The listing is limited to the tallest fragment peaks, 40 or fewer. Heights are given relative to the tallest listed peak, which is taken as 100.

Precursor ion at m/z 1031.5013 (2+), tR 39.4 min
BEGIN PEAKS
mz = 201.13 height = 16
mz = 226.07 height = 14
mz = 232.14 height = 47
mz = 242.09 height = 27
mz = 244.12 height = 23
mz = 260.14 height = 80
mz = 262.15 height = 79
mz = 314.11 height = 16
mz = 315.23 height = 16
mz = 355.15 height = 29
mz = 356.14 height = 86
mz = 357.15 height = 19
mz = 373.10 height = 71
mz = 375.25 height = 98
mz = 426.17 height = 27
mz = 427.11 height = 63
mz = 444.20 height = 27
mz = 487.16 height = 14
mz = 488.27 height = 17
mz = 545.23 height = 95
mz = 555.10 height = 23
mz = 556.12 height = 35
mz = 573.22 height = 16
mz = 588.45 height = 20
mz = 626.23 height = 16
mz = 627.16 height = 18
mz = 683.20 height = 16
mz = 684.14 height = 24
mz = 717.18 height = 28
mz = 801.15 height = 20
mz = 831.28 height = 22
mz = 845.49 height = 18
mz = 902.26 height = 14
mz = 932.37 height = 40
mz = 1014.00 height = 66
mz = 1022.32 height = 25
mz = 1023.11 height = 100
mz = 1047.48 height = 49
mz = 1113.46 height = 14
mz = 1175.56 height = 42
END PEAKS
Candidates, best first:
1. QMLAEAGWKDTNGDGILDK [high, 99%]
Modified residues: none
Theoretical neutral mass: 2060.9837 Da
Explained intensity: 82%
Cleavages seen: 13 of 18
Protein's organism: Bacillus subtilis
Order not fixed by the main ion series: Q1-M2, A6-W8, G13-D14, D18-K19
Assignments:
m/z 262.15: y_2 +DK
m/z 375.25: y_3 +L
m/z 488.27: y_4 +I
m/z 545.23: y_5 +G
m/z 717.18: y_7 +GD
m/z 831.28: y_8 +N
m/z 932.37: y_9 +T
m/z 1047.48: y_10 +D
m/z 1175.56: y_11 +K
m/z 588.45: y_11++
m/z 845.49: y_16++
m/z 902.26: y_17++ +L
m/z 260.14: b_2 +QM
m/z 373.10: b_3 +L
m/z 444.20: b_4 +A
m/z 573.22: b_5 +E
m/z 244.12: y_2-H2O
m/z 242.09: b_2-H2O
m/z 355.15: b_3-H2O
m/z 356.14: b_3-NH3
m/z 426.17: b_4-H2O
m/z 427.11: b_4-NH3
m/z 555.10: b_5-H2O
m/z 556.12: b_5-NH3
m/z 626.23: b_6-H2O
m/z 627.16: b_6-NH3
m/z 683.20: b_7-H2O
m/z 684.14: b_7-NH3
m/z 1113.46: b_10-NH3
m/z 232.14: a_2
m/z 1022.32: prec-H2O++
m/z 357.15: b_3-NH3 iso1

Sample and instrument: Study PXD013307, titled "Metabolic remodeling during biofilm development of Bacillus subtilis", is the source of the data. The sample derives from Bacillus subtilis subsp. subtilis NCIB 3610 = ATCC 6051 = DSM 10. Conditions of this sample: strain: NCIB 3610; material: pellicle biofilm cells; time: 32 h. Cleavage enzyme: trypsin. The method of fragmentation was HCD. Fragment masses are of low resolution, good to about 0.5 m/z.